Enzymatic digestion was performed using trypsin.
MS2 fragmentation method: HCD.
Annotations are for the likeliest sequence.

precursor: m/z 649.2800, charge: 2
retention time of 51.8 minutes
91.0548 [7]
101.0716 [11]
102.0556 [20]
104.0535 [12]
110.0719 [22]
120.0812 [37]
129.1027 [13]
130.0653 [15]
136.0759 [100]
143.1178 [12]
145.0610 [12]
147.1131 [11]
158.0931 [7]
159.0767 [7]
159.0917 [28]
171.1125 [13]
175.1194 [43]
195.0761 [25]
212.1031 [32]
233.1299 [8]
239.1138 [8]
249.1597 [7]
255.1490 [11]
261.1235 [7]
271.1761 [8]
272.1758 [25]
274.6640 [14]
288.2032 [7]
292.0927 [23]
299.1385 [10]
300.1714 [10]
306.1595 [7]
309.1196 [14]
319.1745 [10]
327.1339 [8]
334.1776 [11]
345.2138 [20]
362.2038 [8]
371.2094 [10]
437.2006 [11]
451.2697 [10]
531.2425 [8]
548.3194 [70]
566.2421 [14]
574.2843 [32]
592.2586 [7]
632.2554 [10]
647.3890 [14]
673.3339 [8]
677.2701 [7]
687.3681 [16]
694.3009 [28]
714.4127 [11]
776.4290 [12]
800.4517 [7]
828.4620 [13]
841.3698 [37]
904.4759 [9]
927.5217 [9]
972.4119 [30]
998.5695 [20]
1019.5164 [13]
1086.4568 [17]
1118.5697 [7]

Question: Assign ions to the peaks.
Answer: 101.0716 Q immonium, 102.0556 E immonium, 104.0535 M immonium, 120.0812 F immonium, 158.0931 y(1)-NH3, 175.1194 y(1), 195.0761 b(2)-NH3, 212.1031 b(2), 306.1595 y(2), 309.1196 b(3)-NH3, 437.2006 y(3), 566.2421 y(4), 592.2586 y(9)(2+), 677.2701 y(5)-NH3, 694.3009 y(5), 841.3698 y(6), 972.4119 y(7), 1086.4568 y(8)

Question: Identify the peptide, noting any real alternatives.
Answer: NPNMFQEMMR, probability 99%
Likely interfering peptide: SGTGVTHWVDGAEVPYLR [z=3] - 145.0610 b(2), 288.2032 y(2), 451.2697 y(3), 548.3194 y(4), 647.3890 y(5), 776.4290 y(6), 1019.5164 y(9)